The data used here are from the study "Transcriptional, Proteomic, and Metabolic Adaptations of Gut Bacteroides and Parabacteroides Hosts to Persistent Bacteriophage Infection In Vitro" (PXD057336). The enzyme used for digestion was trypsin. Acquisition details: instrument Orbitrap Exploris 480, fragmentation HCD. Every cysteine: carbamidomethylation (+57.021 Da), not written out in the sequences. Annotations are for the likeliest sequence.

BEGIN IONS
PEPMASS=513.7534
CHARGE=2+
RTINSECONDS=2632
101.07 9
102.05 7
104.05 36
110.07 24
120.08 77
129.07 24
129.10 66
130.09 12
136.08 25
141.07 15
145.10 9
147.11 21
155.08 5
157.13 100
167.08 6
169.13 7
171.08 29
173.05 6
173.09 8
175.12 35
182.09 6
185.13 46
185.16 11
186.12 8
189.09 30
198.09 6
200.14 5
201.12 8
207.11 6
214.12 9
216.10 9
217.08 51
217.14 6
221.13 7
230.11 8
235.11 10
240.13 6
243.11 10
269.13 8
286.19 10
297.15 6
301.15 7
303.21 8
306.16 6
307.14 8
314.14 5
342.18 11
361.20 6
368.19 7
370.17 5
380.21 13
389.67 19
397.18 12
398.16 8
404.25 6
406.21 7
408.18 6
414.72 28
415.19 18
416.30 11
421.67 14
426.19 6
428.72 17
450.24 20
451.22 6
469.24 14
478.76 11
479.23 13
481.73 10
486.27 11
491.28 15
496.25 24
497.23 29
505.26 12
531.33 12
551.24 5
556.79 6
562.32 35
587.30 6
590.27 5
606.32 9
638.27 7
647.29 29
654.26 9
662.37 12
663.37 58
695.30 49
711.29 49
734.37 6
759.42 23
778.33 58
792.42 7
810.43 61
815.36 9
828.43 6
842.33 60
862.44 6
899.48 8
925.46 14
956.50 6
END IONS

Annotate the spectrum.
  147.11 y1
  404.25 y4
  491.28 y5
  562.32 y6
  663.37 y7
  810.43 y8
  925.46 y9
  217.08 b2
  129.10 y1-H2O
  130.09 y1-NH3
  792.42 y8-H2O
  189.09 a2
  120.08 immonium F

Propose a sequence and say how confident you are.
TDFTASTGVK [good, 90%]